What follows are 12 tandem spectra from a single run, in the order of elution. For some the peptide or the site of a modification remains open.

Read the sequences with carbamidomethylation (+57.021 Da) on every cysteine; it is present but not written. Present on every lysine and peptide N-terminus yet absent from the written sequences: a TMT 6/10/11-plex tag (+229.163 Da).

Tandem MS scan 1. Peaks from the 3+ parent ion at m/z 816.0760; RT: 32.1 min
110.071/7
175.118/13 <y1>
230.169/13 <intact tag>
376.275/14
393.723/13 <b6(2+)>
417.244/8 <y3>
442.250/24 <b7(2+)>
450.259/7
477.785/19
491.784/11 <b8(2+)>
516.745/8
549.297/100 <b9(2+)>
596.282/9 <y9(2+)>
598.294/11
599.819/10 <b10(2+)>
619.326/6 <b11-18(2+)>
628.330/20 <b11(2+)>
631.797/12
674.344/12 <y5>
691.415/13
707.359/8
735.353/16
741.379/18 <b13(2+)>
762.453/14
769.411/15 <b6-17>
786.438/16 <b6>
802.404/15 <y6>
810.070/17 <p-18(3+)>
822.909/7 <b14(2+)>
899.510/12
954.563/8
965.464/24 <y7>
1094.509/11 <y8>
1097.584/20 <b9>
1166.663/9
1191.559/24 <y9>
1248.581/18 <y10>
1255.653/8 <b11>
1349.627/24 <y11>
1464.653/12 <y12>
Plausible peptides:
1. RQASGGPVDTGPEYQQELER [very strong]
Precursor mass error: -1.0 ppm | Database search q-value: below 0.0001

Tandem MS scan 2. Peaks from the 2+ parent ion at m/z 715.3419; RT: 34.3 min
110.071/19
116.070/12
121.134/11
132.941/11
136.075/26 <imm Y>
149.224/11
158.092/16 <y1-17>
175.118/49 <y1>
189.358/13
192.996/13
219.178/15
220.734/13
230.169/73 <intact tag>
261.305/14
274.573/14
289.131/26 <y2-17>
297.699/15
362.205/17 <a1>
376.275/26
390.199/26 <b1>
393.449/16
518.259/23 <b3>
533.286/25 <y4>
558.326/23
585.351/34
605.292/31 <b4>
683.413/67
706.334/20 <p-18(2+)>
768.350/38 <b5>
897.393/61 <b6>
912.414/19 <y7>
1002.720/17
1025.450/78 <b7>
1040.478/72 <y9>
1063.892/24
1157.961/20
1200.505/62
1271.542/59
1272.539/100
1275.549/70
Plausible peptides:
1. CGASYEQVMR [very strong]
Precursor mass error: -0.0 ppm | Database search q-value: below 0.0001

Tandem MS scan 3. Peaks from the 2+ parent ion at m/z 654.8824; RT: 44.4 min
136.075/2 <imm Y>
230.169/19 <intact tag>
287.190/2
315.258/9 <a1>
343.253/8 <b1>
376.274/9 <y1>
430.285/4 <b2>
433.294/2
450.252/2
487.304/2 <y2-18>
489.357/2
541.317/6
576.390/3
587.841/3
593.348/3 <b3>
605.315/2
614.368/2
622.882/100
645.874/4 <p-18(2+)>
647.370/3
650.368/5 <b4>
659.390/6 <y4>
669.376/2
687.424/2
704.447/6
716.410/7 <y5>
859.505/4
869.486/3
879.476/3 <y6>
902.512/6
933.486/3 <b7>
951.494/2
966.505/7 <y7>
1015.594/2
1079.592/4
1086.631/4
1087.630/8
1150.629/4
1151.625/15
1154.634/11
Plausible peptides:
1. LSYGPGEK [very strong]
Precursor mass error: +0.9 ppm | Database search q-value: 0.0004

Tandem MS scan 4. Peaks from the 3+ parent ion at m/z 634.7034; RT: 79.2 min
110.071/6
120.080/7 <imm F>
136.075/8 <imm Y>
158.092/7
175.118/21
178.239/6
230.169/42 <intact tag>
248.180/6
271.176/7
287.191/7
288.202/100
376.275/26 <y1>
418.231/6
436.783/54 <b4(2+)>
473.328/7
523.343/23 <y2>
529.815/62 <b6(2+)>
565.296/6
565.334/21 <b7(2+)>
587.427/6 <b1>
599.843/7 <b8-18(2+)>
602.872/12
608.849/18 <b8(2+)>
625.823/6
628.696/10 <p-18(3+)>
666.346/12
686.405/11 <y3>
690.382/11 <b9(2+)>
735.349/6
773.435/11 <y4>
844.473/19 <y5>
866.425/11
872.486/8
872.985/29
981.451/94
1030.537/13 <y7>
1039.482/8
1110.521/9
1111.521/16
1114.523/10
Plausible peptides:
1. KGLDADASYFK [very strong]
Precursor mass error: +0.9 ppm | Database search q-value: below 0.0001

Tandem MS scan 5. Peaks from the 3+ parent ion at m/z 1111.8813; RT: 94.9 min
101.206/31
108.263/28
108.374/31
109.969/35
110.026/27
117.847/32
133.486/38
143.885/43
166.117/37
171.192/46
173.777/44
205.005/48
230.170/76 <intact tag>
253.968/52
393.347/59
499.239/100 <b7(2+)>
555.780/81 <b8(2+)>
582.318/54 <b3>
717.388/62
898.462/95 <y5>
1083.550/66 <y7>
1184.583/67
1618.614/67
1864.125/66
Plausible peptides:
1. HSQGPM[+15.9949]NLLSDPDQGVEVTGQYETEK [weak]

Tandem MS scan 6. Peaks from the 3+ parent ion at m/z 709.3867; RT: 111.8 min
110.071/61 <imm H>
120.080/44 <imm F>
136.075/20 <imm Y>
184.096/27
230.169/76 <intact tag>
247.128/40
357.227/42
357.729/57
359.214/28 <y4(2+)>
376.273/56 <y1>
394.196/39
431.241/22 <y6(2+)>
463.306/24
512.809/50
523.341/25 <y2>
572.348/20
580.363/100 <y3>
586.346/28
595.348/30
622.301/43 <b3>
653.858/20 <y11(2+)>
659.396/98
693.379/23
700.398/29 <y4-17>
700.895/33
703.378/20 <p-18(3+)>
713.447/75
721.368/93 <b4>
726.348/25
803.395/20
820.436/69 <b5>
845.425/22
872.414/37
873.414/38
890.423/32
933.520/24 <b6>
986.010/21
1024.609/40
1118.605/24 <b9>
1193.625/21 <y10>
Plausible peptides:
1. YDNVVIGAGFSGHGFK [very strong]
Precursor mass error: +1.0 ppm | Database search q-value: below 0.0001

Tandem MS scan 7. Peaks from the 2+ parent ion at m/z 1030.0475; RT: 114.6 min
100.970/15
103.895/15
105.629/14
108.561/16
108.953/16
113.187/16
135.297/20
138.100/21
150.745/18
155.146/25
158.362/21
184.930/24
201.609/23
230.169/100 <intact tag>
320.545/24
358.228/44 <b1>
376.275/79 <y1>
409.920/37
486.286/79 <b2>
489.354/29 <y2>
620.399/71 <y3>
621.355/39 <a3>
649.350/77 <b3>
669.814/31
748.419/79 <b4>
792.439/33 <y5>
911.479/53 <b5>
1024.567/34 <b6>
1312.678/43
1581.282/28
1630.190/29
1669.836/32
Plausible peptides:
1. QQYVYLQDGDMIK [very strong]
Precursor mass error: -2.8 ppm | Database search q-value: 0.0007

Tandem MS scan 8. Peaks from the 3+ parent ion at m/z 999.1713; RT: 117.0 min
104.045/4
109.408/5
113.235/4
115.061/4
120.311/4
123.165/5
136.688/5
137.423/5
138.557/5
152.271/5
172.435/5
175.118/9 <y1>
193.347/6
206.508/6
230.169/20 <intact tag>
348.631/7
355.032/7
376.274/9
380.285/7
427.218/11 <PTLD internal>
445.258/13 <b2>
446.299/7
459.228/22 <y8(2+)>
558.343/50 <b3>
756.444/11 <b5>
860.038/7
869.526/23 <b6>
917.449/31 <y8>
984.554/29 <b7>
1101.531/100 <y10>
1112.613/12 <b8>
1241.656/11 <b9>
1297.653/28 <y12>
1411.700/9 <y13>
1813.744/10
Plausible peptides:
1. SQLPTLDQEGGTQNPVPSPGMSQELR [strong]
Precursor mass error: +0.0 ppm | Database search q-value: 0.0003

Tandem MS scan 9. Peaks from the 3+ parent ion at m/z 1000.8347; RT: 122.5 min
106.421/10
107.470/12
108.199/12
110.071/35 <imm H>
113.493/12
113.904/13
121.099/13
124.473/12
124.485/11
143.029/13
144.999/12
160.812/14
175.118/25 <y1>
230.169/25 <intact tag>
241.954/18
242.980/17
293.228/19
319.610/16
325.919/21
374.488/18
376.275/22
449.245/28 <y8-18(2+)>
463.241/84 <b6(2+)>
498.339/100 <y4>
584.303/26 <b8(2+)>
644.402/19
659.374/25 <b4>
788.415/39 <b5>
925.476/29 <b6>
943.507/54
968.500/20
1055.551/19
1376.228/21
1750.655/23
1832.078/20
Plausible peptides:
1. IQGMEHLENGPSVSVDYNTSDPLIR [strong]
Precursor mass error: -1.3 ppm | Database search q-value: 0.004

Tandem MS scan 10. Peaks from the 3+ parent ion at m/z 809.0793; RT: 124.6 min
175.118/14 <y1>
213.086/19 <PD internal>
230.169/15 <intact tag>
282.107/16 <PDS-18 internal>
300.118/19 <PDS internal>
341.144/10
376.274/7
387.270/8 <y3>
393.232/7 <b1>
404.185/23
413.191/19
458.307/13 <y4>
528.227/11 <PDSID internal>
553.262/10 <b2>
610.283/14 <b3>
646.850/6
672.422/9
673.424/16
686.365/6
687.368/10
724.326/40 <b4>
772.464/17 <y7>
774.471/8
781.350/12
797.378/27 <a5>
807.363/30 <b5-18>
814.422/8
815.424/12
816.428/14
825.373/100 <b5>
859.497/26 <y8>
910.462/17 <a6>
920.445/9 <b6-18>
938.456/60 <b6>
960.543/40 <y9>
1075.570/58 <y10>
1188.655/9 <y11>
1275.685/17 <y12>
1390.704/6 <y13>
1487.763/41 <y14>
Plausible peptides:
1. YCGNTIPDSIDTSSNIALVR [very strong]
Precursor mass error: +0.1 ppm | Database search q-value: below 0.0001

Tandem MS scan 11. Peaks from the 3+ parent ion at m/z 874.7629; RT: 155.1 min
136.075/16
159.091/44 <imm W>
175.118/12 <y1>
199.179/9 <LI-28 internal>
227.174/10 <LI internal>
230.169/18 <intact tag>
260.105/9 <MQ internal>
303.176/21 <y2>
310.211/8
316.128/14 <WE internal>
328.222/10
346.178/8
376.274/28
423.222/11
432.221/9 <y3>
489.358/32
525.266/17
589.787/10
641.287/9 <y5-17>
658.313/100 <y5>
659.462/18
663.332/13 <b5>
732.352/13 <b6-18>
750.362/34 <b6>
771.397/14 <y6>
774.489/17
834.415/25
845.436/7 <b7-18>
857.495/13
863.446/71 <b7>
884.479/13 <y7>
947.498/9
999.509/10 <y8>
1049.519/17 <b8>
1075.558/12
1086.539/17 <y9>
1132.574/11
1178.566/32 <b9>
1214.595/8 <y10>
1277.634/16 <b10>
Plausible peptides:
1. GGSTMSLWEVMQSDLIPEEQR [very strong]
Precursor mass error: +0.0 ppm | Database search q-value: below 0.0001

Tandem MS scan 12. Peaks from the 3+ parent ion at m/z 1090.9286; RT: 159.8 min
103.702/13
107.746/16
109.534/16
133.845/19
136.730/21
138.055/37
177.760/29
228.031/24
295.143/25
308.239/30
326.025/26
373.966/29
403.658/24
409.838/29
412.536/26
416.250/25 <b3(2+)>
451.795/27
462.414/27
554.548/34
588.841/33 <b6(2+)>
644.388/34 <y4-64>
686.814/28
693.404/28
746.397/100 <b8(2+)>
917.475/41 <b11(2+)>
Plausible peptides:
1. KEDITMWEVNEAFSLVVLANM[+15.9949]K [weak]

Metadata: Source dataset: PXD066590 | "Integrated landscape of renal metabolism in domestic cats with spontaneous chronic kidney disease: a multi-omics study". The origin of the sample is Felis catus. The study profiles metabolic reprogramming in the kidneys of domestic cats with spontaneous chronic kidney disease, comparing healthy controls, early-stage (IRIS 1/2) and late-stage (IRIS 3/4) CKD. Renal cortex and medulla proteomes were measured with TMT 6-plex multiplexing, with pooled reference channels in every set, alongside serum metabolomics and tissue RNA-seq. Conditions of this sample: material: kidney cortex. The protease used was trypsin. Run on Orbitrap Fusion Lumos.